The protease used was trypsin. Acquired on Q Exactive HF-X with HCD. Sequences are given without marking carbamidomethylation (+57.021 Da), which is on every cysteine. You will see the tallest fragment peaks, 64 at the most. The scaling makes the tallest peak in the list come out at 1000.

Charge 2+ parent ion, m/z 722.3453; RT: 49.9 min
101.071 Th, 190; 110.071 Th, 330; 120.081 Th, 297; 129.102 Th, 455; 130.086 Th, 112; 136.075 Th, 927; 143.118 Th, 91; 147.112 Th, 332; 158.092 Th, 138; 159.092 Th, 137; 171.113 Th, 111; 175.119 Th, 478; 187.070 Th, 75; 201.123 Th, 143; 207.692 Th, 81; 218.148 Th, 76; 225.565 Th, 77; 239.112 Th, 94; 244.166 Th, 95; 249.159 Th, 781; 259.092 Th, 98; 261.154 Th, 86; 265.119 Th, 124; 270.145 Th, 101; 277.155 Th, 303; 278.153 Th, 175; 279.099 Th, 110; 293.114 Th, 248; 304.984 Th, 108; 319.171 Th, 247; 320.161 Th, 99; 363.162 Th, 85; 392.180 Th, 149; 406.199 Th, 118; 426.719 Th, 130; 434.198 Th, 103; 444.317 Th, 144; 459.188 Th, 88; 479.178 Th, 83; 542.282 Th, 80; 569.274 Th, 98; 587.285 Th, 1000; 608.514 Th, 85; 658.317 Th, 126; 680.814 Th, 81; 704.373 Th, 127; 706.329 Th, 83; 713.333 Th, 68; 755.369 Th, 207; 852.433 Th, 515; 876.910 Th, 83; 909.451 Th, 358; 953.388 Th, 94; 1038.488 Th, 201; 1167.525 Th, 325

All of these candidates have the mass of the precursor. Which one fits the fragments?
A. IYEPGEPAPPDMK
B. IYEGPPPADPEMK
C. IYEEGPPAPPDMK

C, IYEEGPPAPPDMK.

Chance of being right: 0.99
Peak identities:
129.102  y1-H2O
130.086  y1-NH3
136.075  immonium Y
147.112  y1
187.070  internal EG
249.159  a2
259.092  internal EE
265.119  internal YE-CO
277.155  b2
278.153  y2
293.114  internal YE
406.199  b3
426.719  y8(2+)
479.178  internal YEEG
569.274  y5-H2O
587.285  y5
658.317  y6
713.333  prec-H2O(2+)
755.369  y7
852.433  y8
909.451  y9
1038.488  y10
1167.525  y11